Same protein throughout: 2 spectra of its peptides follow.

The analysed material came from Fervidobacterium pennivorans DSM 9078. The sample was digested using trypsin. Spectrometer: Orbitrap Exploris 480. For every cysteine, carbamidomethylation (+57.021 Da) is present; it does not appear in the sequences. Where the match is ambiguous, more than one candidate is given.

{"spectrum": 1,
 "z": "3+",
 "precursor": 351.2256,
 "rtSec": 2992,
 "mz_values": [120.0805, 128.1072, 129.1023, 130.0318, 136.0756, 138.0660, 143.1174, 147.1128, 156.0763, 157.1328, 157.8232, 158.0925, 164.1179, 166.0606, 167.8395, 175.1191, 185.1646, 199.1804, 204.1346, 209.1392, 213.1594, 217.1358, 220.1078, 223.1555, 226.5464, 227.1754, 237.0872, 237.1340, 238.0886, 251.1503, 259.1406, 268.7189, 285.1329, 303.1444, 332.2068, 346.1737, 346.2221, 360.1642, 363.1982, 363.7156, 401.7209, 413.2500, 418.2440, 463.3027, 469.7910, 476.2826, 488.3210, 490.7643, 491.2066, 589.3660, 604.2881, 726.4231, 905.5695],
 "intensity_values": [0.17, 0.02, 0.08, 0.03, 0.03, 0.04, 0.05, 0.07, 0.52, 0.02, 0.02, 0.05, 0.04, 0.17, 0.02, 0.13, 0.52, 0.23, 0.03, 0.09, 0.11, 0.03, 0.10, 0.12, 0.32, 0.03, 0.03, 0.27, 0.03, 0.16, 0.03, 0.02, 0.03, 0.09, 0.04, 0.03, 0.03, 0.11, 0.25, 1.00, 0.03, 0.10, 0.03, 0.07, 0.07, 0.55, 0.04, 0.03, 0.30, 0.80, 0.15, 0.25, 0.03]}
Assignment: LLVHLISTR, probability 99%
Marked peaks: y1-NH3 158.0925, y1 175.1191, int LV-CO 185.1646, a2 199.1804, int VH-CO 209.1392, int LV 213.1594, int HL-CO 223.1555, b2 227.1754, int VH 237.1340, int HL 251.1503, y2-NH3 259.1406, y3-NH3 346.1737, y3 363.1982, y6++ 363.7156, y7++ 413.2500, b4 463.3027, y8++ 469.7910, y4 476.2826, y5 589.3660, y6 726.4231

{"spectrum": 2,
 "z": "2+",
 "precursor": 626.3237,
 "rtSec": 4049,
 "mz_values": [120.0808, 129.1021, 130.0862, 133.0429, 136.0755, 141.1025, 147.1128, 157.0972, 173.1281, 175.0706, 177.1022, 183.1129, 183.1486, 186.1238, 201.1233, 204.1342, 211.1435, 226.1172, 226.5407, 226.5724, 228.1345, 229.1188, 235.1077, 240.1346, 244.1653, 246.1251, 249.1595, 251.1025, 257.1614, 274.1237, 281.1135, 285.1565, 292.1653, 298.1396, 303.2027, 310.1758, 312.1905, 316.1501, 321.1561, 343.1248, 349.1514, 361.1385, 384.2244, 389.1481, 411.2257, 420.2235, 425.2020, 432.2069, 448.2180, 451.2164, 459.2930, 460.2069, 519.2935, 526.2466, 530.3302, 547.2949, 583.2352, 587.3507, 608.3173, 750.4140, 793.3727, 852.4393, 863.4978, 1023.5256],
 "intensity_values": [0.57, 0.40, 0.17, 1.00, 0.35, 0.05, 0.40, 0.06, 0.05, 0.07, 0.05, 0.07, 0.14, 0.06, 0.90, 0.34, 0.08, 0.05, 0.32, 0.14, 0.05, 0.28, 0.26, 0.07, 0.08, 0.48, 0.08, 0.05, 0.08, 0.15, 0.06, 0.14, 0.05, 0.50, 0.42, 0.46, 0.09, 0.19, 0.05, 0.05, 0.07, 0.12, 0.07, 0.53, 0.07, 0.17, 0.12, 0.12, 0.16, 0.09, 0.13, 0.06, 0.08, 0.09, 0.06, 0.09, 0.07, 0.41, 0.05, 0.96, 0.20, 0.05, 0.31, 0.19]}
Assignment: DLCIYGAGVVGK, probability 99%
Marked peaks: y1-H2O 129.1021, y1-NH3 130.0862, C(cam) immonium 133.0429, Y immonium 136.0755, y1 147.1128, int GV 157.0972, y2-H2O 186.1238, a2 201.1233, y2 204.1342, int AGV 228.1345, b2 229.1188, int LC-CO 246.1251, int LC 274.1237, int GAGV 285.1565, y3 303.2027, int YGAG 349.1514, b3 389.1481, y5 459.2930, y6 530.3302, y7 587.3507, y8 750.4140, y9 863.4978, y10 1023.5256

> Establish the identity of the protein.
Nucleoside-diphosphate sugar epimerase (Ferpe_1332, H9UD16).

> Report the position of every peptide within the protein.
DLCIYGAGVVGK (117-128), LLVHLISTR (129-137).

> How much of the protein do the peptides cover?
The protein has 213 residues and they cover 21 of them (10%).